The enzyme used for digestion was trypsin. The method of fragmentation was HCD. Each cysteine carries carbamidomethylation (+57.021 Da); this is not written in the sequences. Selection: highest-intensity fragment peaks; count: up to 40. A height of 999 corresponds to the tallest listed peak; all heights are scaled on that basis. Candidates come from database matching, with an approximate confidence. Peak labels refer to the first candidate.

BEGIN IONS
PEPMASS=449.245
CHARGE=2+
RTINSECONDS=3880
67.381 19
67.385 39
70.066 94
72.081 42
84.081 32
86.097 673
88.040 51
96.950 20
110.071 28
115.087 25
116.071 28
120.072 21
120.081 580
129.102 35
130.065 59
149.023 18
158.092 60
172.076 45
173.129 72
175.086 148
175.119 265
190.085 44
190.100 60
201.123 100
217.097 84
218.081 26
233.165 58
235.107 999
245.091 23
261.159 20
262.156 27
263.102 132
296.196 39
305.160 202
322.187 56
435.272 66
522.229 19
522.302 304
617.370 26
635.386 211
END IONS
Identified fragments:
m/z 86.10: L/I immonium
m/z 88.04: a1
m/z 120.08: F immonium
m/z 158.09: y1-17
m/z 173.13: internal LS-28
m/z 175.12: y1
m/z 201.12: internal LS
m/z 233.17: internal FL-28
m/z 235.11: a2
m/z 245.09: b2-18
m/z 261.16: internal FL
m/z 263.10: b2
m/z 305.16: y2-17
m/z 322.19: y2
m/z 435.27: y3
m/z 522.30: y4
m/z 617.37: y5-18
m/z 635.39: y5
Putative IDs:
1) DFLSIFR, 0.99
PTMs: none
Calculated mass: 896.4756 Da
Share of listed intensity explained: 80%
Backbone bonds with an ion: 5 of 6
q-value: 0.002
Neutral mass: 896.475 Da